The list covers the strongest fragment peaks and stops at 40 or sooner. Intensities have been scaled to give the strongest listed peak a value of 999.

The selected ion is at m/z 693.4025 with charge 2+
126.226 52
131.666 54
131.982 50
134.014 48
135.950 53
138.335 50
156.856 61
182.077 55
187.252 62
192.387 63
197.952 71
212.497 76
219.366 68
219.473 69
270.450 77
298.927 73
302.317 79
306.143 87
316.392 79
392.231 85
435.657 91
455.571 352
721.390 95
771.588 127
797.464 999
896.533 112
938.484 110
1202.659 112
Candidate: SFAALVPMLPLAR
Reliability: probable
Mods: none; Formula: C65H108N16O15S; Error: +0.3 ppm; Cleavages seen: 3 of 12; Measured neutral mass: 1384.790 Da; Residues whose order the peaks leave open: S1-A3, A4-L5, P7-R13
Peaks accounted for: 306.143 b3, 797.464 y7, 896.533 y8

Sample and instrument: Organism: Arabidopsis thaliana. Conditions of this sample: strain: Col-0; extract: anti-YFP co-immunoprecipitate. The peptides come from proteins digested with trypsin. The mass spectrometer used for acquisition was Q Exactive. Charge deconvolution was applied to those fragments whose charge was readable.